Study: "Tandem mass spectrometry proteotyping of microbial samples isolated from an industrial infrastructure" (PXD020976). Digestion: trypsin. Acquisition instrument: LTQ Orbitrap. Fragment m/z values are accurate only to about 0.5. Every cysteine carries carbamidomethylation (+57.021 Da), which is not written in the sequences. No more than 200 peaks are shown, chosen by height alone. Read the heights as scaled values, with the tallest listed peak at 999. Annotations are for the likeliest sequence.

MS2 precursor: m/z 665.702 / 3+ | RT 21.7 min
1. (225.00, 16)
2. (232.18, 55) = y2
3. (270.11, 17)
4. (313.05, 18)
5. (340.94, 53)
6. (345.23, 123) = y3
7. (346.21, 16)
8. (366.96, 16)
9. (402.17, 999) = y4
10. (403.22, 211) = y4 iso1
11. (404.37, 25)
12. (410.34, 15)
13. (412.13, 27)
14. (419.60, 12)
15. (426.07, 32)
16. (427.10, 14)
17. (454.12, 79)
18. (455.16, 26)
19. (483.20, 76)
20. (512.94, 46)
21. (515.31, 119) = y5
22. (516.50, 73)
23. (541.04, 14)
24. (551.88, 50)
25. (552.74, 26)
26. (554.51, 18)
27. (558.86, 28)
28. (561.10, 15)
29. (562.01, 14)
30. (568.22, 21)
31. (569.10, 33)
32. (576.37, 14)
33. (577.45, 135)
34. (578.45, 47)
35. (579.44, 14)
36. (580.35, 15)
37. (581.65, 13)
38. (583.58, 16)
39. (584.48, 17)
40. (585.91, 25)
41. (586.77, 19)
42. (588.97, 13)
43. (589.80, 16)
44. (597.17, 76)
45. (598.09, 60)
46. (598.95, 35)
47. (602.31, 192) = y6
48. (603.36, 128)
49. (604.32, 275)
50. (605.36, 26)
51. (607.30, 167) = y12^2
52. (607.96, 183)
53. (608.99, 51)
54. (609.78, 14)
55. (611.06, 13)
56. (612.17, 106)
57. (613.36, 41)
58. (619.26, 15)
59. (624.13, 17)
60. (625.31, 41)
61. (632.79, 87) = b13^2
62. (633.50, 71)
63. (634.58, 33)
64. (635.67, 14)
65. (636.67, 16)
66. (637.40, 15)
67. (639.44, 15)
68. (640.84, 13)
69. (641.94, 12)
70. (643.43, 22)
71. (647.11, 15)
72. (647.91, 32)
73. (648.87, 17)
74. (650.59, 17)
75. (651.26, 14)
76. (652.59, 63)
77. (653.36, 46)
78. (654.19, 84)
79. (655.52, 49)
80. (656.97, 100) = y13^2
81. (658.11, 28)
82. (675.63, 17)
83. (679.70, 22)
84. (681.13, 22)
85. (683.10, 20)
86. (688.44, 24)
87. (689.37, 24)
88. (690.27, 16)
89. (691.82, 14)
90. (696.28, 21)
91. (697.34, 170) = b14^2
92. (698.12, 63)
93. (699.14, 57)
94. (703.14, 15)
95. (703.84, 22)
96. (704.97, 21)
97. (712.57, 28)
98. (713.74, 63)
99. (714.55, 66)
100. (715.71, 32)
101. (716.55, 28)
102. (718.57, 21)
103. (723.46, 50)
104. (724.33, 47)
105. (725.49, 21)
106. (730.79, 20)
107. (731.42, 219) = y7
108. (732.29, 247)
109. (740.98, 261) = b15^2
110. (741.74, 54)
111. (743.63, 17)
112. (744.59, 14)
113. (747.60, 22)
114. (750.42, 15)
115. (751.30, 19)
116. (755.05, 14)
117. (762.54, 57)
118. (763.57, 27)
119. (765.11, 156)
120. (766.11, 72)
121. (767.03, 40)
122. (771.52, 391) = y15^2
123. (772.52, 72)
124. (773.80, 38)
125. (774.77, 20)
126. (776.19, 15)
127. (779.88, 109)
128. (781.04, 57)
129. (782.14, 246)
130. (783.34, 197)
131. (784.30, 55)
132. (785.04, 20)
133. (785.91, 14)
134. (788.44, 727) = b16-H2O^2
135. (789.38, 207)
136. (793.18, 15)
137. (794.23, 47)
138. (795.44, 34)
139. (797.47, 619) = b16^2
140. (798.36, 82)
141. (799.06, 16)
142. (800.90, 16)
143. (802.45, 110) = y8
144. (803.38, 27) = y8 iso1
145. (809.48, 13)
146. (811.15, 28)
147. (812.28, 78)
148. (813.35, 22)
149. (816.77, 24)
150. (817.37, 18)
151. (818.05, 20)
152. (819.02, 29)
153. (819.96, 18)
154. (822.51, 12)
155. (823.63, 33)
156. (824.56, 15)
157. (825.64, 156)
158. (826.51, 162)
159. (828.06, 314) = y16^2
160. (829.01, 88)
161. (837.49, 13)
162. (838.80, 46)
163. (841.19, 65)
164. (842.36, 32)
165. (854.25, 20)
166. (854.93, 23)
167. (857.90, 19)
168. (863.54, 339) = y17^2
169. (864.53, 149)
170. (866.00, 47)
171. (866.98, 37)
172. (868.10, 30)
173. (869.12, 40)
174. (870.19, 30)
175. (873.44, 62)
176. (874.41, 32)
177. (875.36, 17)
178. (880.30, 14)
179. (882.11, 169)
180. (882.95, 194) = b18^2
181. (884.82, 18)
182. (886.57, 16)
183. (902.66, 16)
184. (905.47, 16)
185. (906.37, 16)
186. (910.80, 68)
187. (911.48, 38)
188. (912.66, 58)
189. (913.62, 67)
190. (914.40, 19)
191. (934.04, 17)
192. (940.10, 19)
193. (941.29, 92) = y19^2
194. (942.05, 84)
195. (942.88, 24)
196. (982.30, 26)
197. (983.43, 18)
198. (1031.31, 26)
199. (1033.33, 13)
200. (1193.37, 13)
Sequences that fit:
1. IGVAIDNVPKDAAESLGLGR | confident, 99%
Formula: C86H147N25O29
Explained intensity: 42%
Observed mass: 1994.084 Da
Stretches of unproven order: G2-V3, D6-N7, P9-A12, G19-R20